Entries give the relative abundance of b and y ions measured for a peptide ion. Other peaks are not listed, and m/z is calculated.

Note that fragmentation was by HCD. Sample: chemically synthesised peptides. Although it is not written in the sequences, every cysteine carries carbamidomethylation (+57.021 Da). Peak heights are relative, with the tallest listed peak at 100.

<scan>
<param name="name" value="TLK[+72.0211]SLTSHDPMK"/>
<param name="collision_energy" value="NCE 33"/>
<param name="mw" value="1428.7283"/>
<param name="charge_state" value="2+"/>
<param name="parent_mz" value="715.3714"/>
<mz>147.11 215.14 278.15 375.21 415.26 490.23 502.29 508.25 608.31 627.29 664.85 714.32 815.37 928.46 1015.49 1055.54 1215.60</mz>
<I>24 14 6 64 22 12 6 4 32 10 6 20 37 21 100 35 58</I>
<ann>"y_1" "b_2" "y_2" "y_3" "b_3" "y_4" "b_4" "y_9^2+" "y_10^2+" "y_5" "y_11^2+" "y_6" "y_7" "y_8" "y_9" "b_9" "y_10"</ann>
</scan>

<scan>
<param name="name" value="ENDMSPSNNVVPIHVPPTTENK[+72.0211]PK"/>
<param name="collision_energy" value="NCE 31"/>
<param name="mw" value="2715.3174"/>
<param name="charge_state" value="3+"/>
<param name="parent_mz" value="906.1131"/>
<mz>147.11 244.09 244.17 359.12 444.28 542.29 558.32 577.19 788.41 814.95 889.46 921.51 986.52 1070.57 1083.57 1114.09 1182.64 1285.61 1432.78 1529.83</mz>
<I>38 11 33 55 3 14 12 8 6 9 14 8 6 45 100 16 32 4 3 20</I>
<ann>"y_1" "b_2" "y_2" "b_3" "y_3" "y_9^2+" "y_4" "b_5" "y_6" "y_14^2+" "y_7" "y_16^2+" "y_8" "y_19^2+" "y_9" "y_20^2+" "y_10" "b_23^2+" "y_12" "y_13"</ann>
</scan>

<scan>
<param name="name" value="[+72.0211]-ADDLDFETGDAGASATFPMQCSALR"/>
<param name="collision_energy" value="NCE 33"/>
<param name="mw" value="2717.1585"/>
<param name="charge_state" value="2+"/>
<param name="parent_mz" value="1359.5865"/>
<mz>175.12 288.20 359.24 446.27 606.30 734.36 962.45 1109.52 1210.57 1281.61 1368.64 1496.70 1567.74 1739.78</mz>
<I>28 9 12 11 7 5 100 23 21 15 17 17 5 7</I>
<ann>"y_1" "y_2" "y_3" "y_4" "y_5" "y_6" "y_8" "y_9" "y_10" "y_11" "y_12" "y_14" "y_15" "y_17"</ann>
</scan>

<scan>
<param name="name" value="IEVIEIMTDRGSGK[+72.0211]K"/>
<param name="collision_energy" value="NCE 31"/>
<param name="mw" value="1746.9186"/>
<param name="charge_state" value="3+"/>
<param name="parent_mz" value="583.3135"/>
<mz>147.11 243.13 246.14 342.20 410.22 455.29 460.74 526.26 582.81 584.33 647.33 697.41 703.87 753.40 817.92 819.43 920.48 1051.52 1164.60 1293.65 1505.80</mz>
<I>16 51 2 10 2 1 2 8 10 100 15 1 4 23 8 4 7 13 2 6 1</I>
<ann>"y_1" "b_2" "y_4^2+" "b_3" "y_7^2+" "b_4" "y_8^2+" "y_9^2+" "y_10^2+" "b_5" "y_11^2+" "b_6" "y_12^2+" "y_13^2+" "y_14^2+" "y_7" "y_8" "y_9" "y_10" "y_11" "y_13"</ann>
</scan>

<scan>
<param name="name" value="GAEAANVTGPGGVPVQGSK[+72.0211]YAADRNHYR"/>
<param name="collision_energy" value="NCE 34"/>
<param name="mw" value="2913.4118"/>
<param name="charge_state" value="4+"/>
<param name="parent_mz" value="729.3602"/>
<mz>129.07 175.12 258.11 329.15 338.18 373.20 400.18 466.23 475.24 501.75 514.23 583.28 589.28 611.97 613.29 683.34 714.34 715.36 726.85 745.39 755.36 771.36 819.39 860.41 868.93 917.45 925.44 966.99 982.46 995.50 1024.01 1072.54 1081.53 1101.05 1151.57</mz>
<I>5 11 5 3 2 3 2 1 1 2 1 3 2 11 4 1 2 1 3 7 21 2 36 2 13 100 1 2 7 2 4 6 3 4 3</I>
<ann>"b_2" "y_1" "b_3" "b_4" "y_2" "y_5^2+" "b_5" "y_7^2+" "y_3" "y_8^2+" "b_6" "y_9^2+" "y_4" "y_15^3+" "b_7" "y_10^2+" "b_8" "y_19^3+" "y_11^2+" "y_5" "y_12^2+" "b_9" "y_13^2+" "y_6" "y_14^2+" "y_15^2+" "b_11" "y_16^2+" "b_12" "y_17^2+" "y_18^2+" "y_19^2+" "b_13" "y_20^2+" "y_21^2+"</ann>
</scan>

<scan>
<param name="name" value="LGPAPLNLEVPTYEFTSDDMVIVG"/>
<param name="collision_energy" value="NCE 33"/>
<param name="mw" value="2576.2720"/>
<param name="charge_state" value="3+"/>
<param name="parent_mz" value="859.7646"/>
<mz>171.11 175.11 268.17 288.19 339.20 436.26 549.34 663.38 776.47 905.51 1004.58 1202.68 1365.74 1494.78 1641.85</mz>
<I>6 47 11 4 16 9 8 15 11 29 100 16 7 15 4</I>
<ann>"b_2" "y_2" "b_3" "y_3" "b_4" "b_5" "b_6" "b_7" "b_8" "b_9" "b_10" "b_12" "b_13" "b_14" "b_15"</ann>
</scan>

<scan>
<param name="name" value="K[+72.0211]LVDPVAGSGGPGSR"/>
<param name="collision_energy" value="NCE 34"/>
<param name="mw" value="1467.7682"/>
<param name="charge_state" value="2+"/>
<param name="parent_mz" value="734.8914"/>
<mz>175.12 309.15 314.21 373.18 413.28 416.23 471.24 473.25 528.30 528.76 530.27 617.30 625.36 674.32 724.42 745.36 795.46 844.43 941.48 1056.51 1155.58 1268.66</mz>
<I>6 1 29 1 21 4 5 2 10 1 3 3 1 15 1 22 1 5 100 35 29 5</I>
<ann>"y_1" "y_7^2+" "b_2" "y_9^2+" "b_3" "y_4" "y_11^2+" "y_5" "b_4" "y_12^2+" "y_6" "y_7" "b_5" "y_8" "b_6" "y_9" "b_7" "y_10" "y_11" "y_12" "y_13" "y_14"</ann>
</scan>

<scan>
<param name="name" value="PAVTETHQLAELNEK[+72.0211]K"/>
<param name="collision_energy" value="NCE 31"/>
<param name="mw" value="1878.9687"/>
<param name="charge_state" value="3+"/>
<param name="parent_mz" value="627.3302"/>
<mz>147.11 169.10 268.17 347.23 368.68 369.21 432.71 452.24 476.27 489.26 498.26 524.77 589.30 590.31 599.30 641.34 645.84 691.87 702.86 703.40 736.36 767.38 806.91 832.44 856.45 864.42 867.44 891.97 903.48 977.51 1016.56 1048.54 1144.62 1177.58 1281.68 1290.67 1404.71 1533.75</mz>
<I>24 100 19 35 5 4 32 4 6 12 3 2 8 20 9 3 1 15 3 18 9 12 24 15 34 12 1 31 34 3 24 2 5 2 1 3 1 1</I>
<ann>"y_1" "b_2" "b_3" "y_2" "b_7^2+" "b_4" "b_8^2+" "y_7^2+" "y_3" "b_9^2+" "b_5" "b_10^2+" "b_11^2+" "y_4" "b_6" "y_10^2+" "b_12^2+" "y_11^2+" "b_13^2+" "y_5" "b_7" "b_14^2+" "y_13^2+" "y_6" "y_14^2+" "b_8" "b_15^2+" "y_15^2+" "y_7" "b_9" "y_8" "b_10" "y_9" "b_11" "y_10" "b_12" "b_13" "b_14"</ann>
</scan>

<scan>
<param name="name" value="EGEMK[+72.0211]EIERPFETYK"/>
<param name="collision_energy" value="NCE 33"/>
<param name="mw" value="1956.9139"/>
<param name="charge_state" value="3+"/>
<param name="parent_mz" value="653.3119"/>
<mz>147.11 187.07 310.18 411.22 535.27 540.27 591.81 656.33 687.33 756.39 784.39 821.91 1182.62</mz>
<I>96 30 42 18 19 14 43 100 15 96 51 53 21</I>
<ann>"y_1" "b_2" "y_2" "y_3" "y_8^2+" "y_4" "y_9^2+" "y_10^2+" "y_5" "y_11^2+" "y_6" "y_12^2+" "y_9"</ann>
</scan>

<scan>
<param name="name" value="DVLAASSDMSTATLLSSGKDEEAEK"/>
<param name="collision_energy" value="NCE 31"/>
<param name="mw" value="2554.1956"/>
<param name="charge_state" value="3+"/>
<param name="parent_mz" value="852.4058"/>
<mz>147.11 215.10 276.16 303.14 328.19 347.19 399.22 453.21 470.26 476.24 496.73 540.25 605.28 644.33 720.30 789.90 833.41 848.40 898.93 905.42 956.45 975.97 992.45 999.96 1040.49 1043.48 1079.00 1079.49 1114.52 1171.06 1192.57 1220.59 1305.65 1406.70 1476.73 1477.74 1578.79 1665.82</mz>
<I>100 86 6 1 44 32 15 2 10 12 4 25 17 2 8 1 2 3 8 14 3 6 12 33 8 42 21 51 29 3 12 2 10 11 1 4 1 1</I>
<ann>"y_1" "b_2" "y_2" "y_5^2+" "b_3" "y_3" "b_4" "y_8^2+" "b_5" "y_4" "y_9^2+" "y_10^2+" "y_5" "b_7" "y_6" "y_15^2+" "y_16^2+" "y_7" "y_17^2+" "y_8" "y_18^2+" "b_20^2+" "y_9" "y_19^2+" "b_21^2+" "y_20^2+" "y_21^2+" "y_10" "y_22^2+" "y_23^2+" "y_11" "y_24^2+" "y_12" "y_13" "b_15" "y_14" "y_15" "y_16"</ann>
</scan>

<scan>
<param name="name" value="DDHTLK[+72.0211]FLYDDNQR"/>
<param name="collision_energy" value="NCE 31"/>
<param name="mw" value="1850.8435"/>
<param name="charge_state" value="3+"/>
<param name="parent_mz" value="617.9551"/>
<mz>175.12 368.12 391.69 405.67 417.22 469.17 532.25 582.25 635.81 647.27 692.35 718.32 775.34 782.37 810.34 811.40 868.92 923.42 929.44 1042.52 1070.49 1270.61</mz>
<I>100 15 2 3 10 6 11 5 1 32 4 1 1 27 31 1 2 5 16 4 5 1</I>
<ann>"y_1" "b_3" "b_6^2+" "y_6^2+" "y_3" "b_4" "y_4" "b_5" "y_9^2+" "y_5" "y_10^2+" "b_11^2+" "b_12^2+" "b_6" "y_6" "y_12^2+" "y_13^2+" "y_7" "b_7" "b_8" "y_8" "y_9"</ann>
</scan>

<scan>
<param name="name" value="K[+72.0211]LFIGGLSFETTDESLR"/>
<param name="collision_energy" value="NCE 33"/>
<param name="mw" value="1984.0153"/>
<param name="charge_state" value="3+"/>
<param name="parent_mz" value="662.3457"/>
<mz>175.12 288.20 314.21 360.68 375.24 444.76 461.28 504.28 518.30 574.36 619.30 631.38 688.40 720.35 801.49 821.40 888.52 950.44 1097.51 1184.54</mz>
<I>28 6 27 2 22 4 44 42 3 10 49 6 28 46 10 100 8 56 22 10</I>
<ann>"y_1" "y_2" "b_2" "y_6^2+" "y_3" "b_8^2+" "b_3" "y_4" "b_9^2+" "b_4" "y_5" "b_5" "b_6" "y_6" "b_7" "y_7" "b_8" "y_8" "y_9" "y_10"</ann>
</scan>

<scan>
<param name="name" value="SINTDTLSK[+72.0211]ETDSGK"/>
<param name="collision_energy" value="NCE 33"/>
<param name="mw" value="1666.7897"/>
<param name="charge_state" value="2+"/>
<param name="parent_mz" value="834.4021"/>
<mz>147.11 201.12 204.13 291.17 315.17 406.19 416.21 507.24 632.29 636.28 836.40 923.43 1036.52 1137.56 1252.59 1353.64 1467.68</mz>
<I>12 40 16 32 24 22 7 42 5 50 32 100 45 49 41 30 20</I>
<ann>"y_1" "b_2" "y_2" "y_3" "b_3" "y_4" "b_4" "y_5" "b_6" "y_6" "y_7" "y_8" "y_9" "y_10" "y_11" "y_12" "y_13"</ann>
</scan>